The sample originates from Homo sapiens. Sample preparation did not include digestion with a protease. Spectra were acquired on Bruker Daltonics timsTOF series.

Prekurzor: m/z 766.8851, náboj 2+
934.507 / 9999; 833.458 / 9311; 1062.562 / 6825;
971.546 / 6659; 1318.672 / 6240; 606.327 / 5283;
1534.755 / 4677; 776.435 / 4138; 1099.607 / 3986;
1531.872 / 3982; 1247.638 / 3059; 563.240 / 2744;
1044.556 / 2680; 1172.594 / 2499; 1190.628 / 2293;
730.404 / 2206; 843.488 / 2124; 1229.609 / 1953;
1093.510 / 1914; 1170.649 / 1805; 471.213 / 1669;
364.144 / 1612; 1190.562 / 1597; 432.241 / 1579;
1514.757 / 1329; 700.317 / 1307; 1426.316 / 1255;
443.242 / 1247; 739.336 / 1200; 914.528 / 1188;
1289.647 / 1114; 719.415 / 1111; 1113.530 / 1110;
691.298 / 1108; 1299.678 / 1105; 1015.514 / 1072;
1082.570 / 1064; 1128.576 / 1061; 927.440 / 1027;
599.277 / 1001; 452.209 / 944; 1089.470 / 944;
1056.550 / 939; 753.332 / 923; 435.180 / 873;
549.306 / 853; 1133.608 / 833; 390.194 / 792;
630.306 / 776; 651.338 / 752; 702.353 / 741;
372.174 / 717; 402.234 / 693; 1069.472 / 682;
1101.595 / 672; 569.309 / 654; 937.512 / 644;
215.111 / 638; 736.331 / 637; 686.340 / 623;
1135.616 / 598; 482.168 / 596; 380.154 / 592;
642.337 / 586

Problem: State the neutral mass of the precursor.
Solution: 1531.756 Da [(m/z − 1.00728) × 2].

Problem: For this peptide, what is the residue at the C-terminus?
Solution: Arginine, R.

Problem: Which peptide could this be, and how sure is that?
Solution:
#1 DVAGGAQTGGLGFNLR (0.99)

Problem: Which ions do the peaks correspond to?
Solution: 402.234 y3, 471.213 b6, 549.306 y4, 599.277 b7, 606.327 y5, 651.338 y14-NH3^2, 700.317 b8, 719.415 y6, 739.336 b9-H2O, 776.435 y7, 833.458 y8, 927.440 b11, 934.507 y9, 1044.556 y10-H2O, 1062.562 y10, 1113.530 b13-H2O, 1133.608 y11, 1172.594 y12-H2O, 1190.628 y12, 1229.609 y13-H2O, 1247.638 y13, 1318.672 y14
Probable co-eluting peptide: SFEAQGALANIAVDK [z=2] - 364.144 b3, 432.241 y4, 435.180 b4, 563.240 b5, 691.298 b7, 730.404 y7, 843.488 y8, 914.528 y9, 971.546 y10, 1099.607 y11, 1170.649 y12, 1299.678 y13